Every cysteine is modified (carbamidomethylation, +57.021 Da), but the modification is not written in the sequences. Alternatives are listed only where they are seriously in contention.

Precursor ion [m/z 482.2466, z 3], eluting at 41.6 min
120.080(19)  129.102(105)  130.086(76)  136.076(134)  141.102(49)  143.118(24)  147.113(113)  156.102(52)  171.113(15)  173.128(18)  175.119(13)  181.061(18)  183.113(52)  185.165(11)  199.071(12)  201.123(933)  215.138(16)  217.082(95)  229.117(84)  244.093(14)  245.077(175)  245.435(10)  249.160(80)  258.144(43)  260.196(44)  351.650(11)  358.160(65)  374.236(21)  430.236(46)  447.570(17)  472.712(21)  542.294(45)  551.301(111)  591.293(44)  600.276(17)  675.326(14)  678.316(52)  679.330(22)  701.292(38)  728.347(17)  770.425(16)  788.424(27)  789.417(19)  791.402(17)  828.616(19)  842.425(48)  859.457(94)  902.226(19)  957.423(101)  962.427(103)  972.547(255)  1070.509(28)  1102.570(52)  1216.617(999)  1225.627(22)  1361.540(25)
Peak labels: 147.11 y1, 260.20 y2, 374.24 y3, 788.42 y6, 859.46 y7, 430.24 y7++, 972.55 y8, 551.30 y9++, 1216.62 y10, 229.12 b2, 129.10 y1-H2O, 130.09 y1-NH3, 770.43 y6-H2O, 842.43 y7-NH3, 542.29 y9-H2O++, 201.12 a2, 217.08 internal DE-CO, 244.09 internal EN, 245.08 internal DE, 358.16 internal IDE
Leading candidate: DIDELAERENLK
ID confidence: very high
Alternatives: n/a
Monoisotopic mass: 1443.7205 Da | Mass error: -1.8 ppm | Matched intensity: 73% | Cleavages seen: 8 of 11 | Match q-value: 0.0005 | Protein: Glideosome-associated protein 45 (GAP45, Q8I5I8) | Protein positions: 17-28 | Species: Plasmodium falciparum | Precursor neutral mass: 1443.718 Da | Order taken from the database: D1-I2, E7-E9

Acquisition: This one is from Plasmodium falciparum 3D7. Protease for the digest: trypsin. The mass spectrometer used for acquisition was Q Exactive.